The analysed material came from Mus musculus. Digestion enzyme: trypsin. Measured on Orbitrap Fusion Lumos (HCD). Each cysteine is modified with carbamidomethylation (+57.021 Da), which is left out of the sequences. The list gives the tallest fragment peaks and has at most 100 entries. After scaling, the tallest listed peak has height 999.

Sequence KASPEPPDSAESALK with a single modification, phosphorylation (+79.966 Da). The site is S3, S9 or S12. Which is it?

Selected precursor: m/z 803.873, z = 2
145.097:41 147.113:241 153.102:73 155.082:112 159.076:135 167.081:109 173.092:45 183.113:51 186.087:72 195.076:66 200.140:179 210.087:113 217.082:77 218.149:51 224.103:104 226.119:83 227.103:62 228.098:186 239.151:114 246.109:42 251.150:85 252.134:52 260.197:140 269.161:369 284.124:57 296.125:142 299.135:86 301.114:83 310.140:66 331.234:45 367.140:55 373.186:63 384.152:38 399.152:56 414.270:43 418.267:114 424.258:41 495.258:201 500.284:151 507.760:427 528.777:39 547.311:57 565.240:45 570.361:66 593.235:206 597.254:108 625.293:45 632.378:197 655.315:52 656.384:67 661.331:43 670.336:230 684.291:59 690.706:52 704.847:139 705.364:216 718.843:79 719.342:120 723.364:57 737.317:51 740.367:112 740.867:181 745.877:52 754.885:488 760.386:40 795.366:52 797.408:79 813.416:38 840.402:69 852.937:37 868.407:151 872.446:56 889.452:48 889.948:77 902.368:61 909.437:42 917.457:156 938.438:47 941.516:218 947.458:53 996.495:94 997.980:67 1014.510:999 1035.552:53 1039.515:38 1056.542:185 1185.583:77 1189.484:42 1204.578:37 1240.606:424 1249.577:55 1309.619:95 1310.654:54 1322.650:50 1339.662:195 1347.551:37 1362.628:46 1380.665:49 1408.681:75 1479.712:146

There is a fit between y10^2+ at 507.760, y10 at 1014.510 and y12 at 1240.606 and S3, and none between y10^2+ at 507.760, y10 at 1014.510 and y12 at 1240.606 and S9. What is seen for y10^2+ at 507.760, y10 at 1014.510 and y12 at 1240.606 fits S3 and does not fit S12. Modification site S3, peptide KAS(+79.97)PEPPDSAESALK.

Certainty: 99%
Fragment annotation: y1 (147.113), int. SA (159.076), b2-NH3 (183.113), b2 (200.140), int. ES (217.082), int. PE (227.103), y2 (260.197), b3-H3PO4 (269.161), int. PPD (310.140), y3 (331.234), b3 (367.140), y4 (418.267), b5-H3PO4 (495.258), y10^2+ (507.760), y5 (547.311), a5 (565.240), b5 (593.235), int. PPDSAE (597.254), b13-H3PO4^2+ (625.293), y13-H3PO4^2+ (655.315), precursor-H3PO4^2+ (754.885), precursor-NH3^2+ (795.366), b8 (902.368), y9 (917.457), y10-H2O (996.495), y10 (1014.510), b11 (1189.484), y12 (1240.606), b13-H3PO4 (1249.577), y13-H3PO4 (1309.619), b13 (1347.551), y14-H3PO4 (1380.665)